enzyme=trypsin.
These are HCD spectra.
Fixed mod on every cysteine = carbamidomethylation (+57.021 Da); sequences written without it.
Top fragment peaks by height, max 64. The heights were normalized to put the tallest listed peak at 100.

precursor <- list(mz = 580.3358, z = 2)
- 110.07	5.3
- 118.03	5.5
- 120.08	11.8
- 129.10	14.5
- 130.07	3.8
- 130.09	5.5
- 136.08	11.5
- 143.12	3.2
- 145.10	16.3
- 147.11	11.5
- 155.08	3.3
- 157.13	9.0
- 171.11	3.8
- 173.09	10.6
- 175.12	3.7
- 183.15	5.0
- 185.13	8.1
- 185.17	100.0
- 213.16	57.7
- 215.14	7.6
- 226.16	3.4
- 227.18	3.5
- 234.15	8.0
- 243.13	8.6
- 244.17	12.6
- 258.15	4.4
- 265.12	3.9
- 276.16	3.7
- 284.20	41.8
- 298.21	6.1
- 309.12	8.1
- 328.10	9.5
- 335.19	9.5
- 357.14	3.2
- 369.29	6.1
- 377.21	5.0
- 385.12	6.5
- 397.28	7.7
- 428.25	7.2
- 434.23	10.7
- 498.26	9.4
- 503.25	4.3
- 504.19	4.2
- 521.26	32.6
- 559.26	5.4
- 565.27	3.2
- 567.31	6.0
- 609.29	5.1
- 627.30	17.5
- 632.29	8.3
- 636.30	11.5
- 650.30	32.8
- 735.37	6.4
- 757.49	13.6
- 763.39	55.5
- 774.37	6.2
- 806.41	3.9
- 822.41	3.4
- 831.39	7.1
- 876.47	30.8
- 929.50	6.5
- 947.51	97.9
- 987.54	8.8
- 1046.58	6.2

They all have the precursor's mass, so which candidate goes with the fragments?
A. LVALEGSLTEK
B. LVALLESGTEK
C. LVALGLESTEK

Best fit: B
b and y ions matched in the spectrum: 10 for A, 13 for B and 10 for C.

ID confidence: 0.99
Labelled peaks: 129.10 = y1-H2O, 130.09 = y1-NH3, 143.12 = internal VA-CO, 147.11 = y1, 157.13 = internal AL-CO, 171.11 = internal VA, 185.13 = internal AL, 185.17 = a2, 213.16 = b2, 215.14 = internal LE-CO, 227.18 = internal LL, 243.13 = internal LE, 258.15 = y2-H2O, 276.16 = y2, 284.20 = b3, 298.21 = internal ALL, 369.29 = a4, 377.21 = y3, 397.28 = b4, 434.23 = y4, 503.25 = y5-H2O, 521.26 = y5, 632.29 = y6-H2O, 650.30 = y6, 763.39 = y7, 876.47 = y8, 929.50 = y9-H2O, 947.51 = y9, 1046.58 = y10